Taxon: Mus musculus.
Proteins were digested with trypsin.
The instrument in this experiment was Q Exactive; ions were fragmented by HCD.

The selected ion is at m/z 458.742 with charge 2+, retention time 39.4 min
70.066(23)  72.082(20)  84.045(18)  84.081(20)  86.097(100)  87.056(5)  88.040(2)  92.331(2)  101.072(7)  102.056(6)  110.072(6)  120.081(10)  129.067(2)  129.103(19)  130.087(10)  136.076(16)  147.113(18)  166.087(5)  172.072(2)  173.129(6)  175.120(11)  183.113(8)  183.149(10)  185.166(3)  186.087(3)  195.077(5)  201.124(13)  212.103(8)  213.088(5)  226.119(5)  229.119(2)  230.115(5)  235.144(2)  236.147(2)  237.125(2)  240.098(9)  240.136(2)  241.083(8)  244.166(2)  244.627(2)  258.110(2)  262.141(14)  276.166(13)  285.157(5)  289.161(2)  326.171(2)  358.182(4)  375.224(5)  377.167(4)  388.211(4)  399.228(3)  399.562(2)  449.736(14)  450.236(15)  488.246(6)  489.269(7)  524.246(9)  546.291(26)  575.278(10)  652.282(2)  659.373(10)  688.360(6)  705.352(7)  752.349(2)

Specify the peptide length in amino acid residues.
Number of residues: 8.

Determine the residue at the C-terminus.
K, lysine.

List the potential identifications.
QEIGNLDK (99%)

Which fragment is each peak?
84.045,imm. E-H2O
84.081,imm. K-NH3
86.097,imm. L/I
87.056,imm. N
88.040,imm. D
101.072,a1
102.056,imm. E
129.103,y1-H2O
130.087,y1-NH3
147.113,y1
172.072,internal GN
201.124,internal LD-CO
229.119,internal LD
230.115,a2
240.098,b2-H2O
241.083,b2-NH3
258.110,b2
262.141,y2
285.157,internal IGN
375.224,y3
449.736,prec-H2O(2+)
450.236,prec-H2O(2+) isotope
489.269,y4
524.246,b5-H2O
546.291,y5
659.373,y6

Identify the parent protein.
Serine palmitoyltransferase 2 (Sptlc2, P97363), residues 206 to 213.

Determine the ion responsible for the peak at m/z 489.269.
Assignment for m/z 489.269: y4, i.e. the last 4 residues (NLDK), charge 1+.

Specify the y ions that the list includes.
y1, y2, y3, y4, y5 and y6.